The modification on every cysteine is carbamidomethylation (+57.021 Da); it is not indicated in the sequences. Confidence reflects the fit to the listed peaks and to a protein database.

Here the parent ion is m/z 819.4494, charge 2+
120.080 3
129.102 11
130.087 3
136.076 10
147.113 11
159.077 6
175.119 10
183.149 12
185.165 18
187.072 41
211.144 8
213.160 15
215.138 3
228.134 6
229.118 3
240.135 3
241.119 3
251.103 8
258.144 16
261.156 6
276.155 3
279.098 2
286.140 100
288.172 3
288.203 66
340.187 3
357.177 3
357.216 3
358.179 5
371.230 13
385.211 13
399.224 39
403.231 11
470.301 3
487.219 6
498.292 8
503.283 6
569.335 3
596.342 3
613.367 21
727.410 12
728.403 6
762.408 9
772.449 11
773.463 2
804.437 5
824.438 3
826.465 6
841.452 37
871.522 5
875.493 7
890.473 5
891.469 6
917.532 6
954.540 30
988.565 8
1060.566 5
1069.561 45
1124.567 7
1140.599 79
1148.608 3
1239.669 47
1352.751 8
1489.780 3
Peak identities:
159.077 a2+
175.119 y1+
183.149 internal PL-CO
185.165 internal VI-CO
187.072 b2+
211.144 internal PL
213.160 internal VI
228.134 internal IN
229.118 internal EV
258.144 a3+
286.140 b3+
288.203 y2+
371.230 a4+
399.224 b4+
403.231 y3+
470.301 a5+
498.292 b5+
569.335 b6+
596.342 y5-NH3+
613.367 y5+
727.410 y6+
728.403 y6+ 13C
841.452 y7+
954.540 y8+
1069.561 y9+
1140.599 y10+
1239.669 y11+
1352.751 y12+
Leading candidate: GEVIVADINNPLDLR, 0.99
Chemical formula: C71H120N20O24; Theoretical neutral mass: 1636.8784 Da; Mass error: +3.5 ppm; Matched intensity: 77%; Bonds covered: 12 of 14; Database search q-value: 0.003; Precursor neutral mass: 1636.884 Da; Residues whose order the peaks leave open: G1-E2, P11-L12

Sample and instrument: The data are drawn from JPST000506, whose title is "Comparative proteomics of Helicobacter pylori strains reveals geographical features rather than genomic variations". Sample conditions: organism: Helicobacter pylori. Proteins were cut into peptides with trypsin.